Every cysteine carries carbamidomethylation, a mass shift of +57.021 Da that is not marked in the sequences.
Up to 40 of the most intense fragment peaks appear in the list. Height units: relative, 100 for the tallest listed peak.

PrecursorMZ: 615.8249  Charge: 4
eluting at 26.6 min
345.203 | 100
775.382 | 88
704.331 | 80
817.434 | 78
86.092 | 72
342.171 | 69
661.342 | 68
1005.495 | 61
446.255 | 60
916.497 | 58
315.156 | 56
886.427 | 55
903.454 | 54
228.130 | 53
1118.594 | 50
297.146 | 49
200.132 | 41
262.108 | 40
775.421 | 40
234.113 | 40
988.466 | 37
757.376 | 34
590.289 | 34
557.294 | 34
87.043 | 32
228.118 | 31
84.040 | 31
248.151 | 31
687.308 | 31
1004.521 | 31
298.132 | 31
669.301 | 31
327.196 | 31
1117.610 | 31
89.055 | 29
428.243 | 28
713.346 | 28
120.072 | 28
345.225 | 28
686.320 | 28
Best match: NLNFSQLVLNSLLTQNSQTPTK, probability 90%
PTMs: none; Theoretical neutral mass: 2459.3020 Da; Precursor mass error: -12.8 ppm; Intensity explained: 48%; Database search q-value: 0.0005; Order taken from the database: N1-L2, F4-Q6, L7-V8, L9-T14, S17-Q18, P20-K22
Matched peaks: b2 at 228.130, y3-H2O at 327.196, b3 at 342.171, y3 at 345.203, y4-H2O at 428.243, y4 at 446.255, y5-NH3 at 557.294, y6 at 661.342, b6-H2O at 686.320, b6-NH3 at 687.308, b6 at 704.331, y7-H2O at 757.376, y7 at 775.382, y8-NH3 at 886.427, y8 at 903.454, b8 at 916.497

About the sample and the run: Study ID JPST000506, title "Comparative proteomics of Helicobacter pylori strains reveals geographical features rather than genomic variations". Recorded for this sample: organism: Helicobacter pylori. Digestion was done with trypsin.